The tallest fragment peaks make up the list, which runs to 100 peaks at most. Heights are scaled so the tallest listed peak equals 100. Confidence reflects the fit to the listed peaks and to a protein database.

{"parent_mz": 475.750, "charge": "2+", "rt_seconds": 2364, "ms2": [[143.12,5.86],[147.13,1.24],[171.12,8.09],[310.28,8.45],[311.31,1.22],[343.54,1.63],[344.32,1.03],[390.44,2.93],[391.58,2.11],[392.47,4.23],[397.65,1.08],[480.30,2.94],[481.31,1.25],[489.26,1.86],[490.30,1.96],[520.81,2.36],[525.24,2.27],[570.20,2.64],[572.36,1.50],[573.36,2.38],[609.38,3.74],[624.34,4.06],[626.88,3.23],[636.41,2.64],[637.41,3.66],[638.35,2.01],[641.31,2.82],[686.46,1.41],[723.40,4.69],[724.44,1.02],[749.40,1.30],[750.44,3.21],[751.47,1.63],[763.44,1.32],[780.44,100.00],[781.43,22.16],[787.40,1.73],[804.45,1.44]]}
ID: AVGNEAVYK
Assignment confidence: firm
Modified residues: none
Molecular formula: C42H67N11O14
Share of listed intensity explained: 78%
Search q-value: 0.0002
From protein: Uncharacterized protein (Bd2229, Q6MKZ7)
Residues: 112-120
Protein's organism: Bdellovibrio bacteriovorus
Neutral mass: 949.485 Da
Peaks accounted for: 143.12 [a2], 147.13 [y1], 171.12 [b2], 310.28 [y2], 480.30 [y4], 481.31 [y4 isotope], 525.24 [b6-NH3], 609.38 [y5], 624.34 [b7-NH3], 641.31 [b7], 723.40 [y6], 724.44 [y6 isotope], 780.44 [y7], 781.43 [y7 isotope], 804.45 [b8]

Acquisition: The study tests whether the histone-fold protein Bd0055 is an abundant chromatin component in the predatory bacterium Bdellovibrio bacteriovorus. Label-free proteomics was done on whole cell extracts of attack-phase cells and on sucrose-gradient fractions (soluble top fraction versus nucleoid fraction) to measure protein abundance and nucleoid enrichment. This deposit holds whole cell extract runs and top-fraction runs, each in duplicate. Sample conditions: organism: Bdellovibrio bacteriovorus; material: cells; extract: sucrose gradient top fraction (soluble cytosolic proteins); method: LTQ Orbitrap Velos, CID, 120 min stepped gradient. Digested with trypsin. The technique used to fragment the peptides was CID. MS2 resolution: low (0.5 m/z tolerance).